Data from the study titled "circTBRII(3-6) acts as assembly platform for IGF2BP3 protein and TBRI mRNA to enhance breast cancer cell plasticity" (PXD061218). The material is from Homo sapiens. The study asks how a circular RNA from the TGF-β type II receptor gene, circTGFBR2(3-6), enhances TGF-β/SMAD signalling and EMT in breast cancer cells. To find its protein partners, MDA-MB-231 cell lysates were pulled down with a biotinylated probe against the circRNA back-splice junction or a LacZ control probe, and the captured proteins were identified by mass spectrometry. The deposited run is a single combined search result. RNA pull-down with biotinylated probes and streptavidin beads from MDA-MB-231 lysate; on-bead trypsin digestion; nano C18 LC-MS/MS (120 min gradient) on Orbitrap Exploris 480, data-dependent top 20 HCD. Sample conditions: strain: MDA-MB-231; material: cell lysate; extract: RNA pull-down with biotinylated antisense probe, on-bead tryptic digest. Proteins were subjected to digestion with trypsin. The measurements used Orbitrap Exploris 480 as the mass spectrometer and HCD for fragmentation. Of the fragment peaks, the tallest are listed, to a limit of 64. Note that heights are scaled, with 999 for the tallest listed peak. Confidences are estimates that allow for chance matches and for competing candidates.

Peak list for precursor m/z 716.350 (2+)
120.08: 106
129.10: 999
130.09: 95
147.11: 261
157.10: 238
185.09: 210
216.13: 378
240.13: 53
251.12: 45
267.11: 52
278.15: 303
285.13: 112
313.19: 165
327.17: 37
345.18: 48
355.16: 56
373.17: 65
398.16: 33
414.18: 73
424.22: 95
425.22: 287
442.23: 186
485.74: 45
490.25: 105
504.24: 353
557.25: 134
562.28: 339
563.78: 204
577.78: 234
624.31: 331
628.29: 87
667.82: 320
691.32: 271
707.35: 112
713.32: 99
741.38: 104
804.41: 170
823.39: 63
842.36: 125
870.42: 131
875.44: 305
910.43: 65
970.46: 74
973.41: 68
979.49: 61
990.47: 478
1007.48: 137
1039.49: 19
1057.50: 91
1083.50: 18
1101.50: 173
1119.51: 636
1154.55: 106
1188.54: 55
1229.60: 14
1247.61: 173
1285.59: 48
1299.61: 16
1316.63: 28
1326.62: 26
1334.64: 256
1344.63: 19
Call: PSKEDAIEHFMK (0.99)
Modifications: none
Molecular formula: C63H98N16O20S
Calculated monoisotopic mass: 1430.6864 Da
Matched intensity: 88%
Bond coverage: 11 of 11
Protein's organism: Homo sapiens
Neutral mass: 1430.685 Da
Peptide ends: one end was not made by the enzyme
Order not shown by the fragments: none
Interpreted peaks:
120.08,imm. F
129.10,y1-18
130.09,y1-17
147.11,y1
157.10,a2
185.09,b2
216.13,internal-SK
267.11,internal-EH
278.15,y2
285.13,internal-HF
313.19,b3
327.17,internal-SKE-18
345.18,internal-SKE
355.16,internal-KED-18
373.17,internal-KED
414.18,internal-EHF
424.22,b4-18
425.22,y3
442.23,b4
504.24,b9^2+
557.25,b5
562.28,y4
577.78,b10^2+
624.31,y10^2+
628.29,b6
667.82,y11^2+
691.32,y5
707.35,parent-18^2+
741.38,b7
804.41,y6
870.42,b8
875.44,y7
979.49,a9
990.47,y8
1007.48,b9
1101.50,y9-18
1119.51,y9
1154.55,b10
1229.60,y10-18
1247.61,y10
1285.59,b11
1316.63,y11-18
1334.64,y11